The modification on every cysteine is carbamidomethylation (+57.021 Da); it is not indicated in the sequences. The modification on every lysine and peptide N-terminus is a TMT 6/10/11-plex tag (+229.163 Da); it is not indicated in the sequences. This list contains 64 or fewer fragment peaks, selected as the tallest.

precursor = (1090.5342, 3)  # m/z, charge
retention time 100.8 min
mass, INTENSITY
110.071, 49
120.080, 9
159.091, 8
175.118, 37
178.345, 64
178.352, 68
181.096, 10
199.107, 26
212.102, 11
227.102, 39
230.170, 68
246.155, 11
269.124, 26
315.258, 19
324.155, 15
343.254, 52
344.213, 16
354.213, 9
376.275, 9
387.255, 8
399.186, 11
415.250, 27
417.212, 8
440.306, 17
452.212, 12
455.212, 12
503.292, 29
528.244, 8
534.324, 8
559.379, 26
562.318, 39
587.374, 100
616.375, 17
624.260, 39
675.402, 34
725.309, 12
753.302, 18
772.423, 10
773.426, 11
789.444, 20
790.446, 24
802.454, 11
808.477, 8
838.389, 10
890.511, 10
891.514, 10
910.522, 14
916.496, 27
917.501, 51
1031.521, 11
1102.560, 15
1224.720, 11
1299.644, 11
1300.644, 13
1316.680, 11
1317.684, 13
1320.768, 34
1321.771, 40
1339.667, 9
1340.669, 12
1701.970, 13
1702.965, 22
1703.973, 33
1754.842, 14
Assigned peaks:
175.118: y1
246.155: y2
503.292: y5
616.375: y6
802.454: y7
916.496: y8
1031.521: y9
1102.560: y10
343.254: b1
440.306: b2
587.374: b3
910.522: b6
1339.667: b10
1299.644: y12-CH4SO
315.258: a1
559.379: a3
324.155: internal PPE
452.212: internal PPEQ
455.212: internal DELP
624.260: internal PPEQGD
120.080: Imm-F
159.091: Imm-W
230.170: cleaved tag
1300.644: y12-CH4SO M+1
1340.669: b10 M+1
Match: LPFPPEQGDELPELDNM[+15.9949]ADNWLGSIAR
How sure: 0.99
Next best: none found
Modifications: oxidation on M17; Formula: C142[13C]4H222N35[15N]O47S; Monoisotopic mass: 3268.5913 Da; Error: -3.2 ppm; Share of listed intensity explained: 41%; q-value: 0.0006
Likely co-fragmented peptide: NAFINQPTAELHPNGLPPSYTIILLFR/3 at m/z 1089.27, with b2 415.250, b3 562.318, b4 675.402, b5 789.444, b6 917.501

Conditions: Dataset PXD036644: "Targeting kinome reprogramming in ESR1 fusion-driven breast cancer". Organisms in this study: Homo sapiens and Mus musculus. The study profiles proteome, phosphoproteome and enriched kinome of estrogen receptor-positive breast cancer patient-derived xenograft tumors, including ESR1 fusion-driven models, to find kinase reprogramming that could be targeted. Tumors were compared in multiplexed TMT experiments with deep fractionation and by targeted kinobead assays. Sample details: material: patient-derived xenograft tumor; clinical group: ER-positive breast cancer; fraction: 04. Proteolysis was carried out with trypsin. Instrument used: LTQ Orbitrap. Fragmentation used: HCD.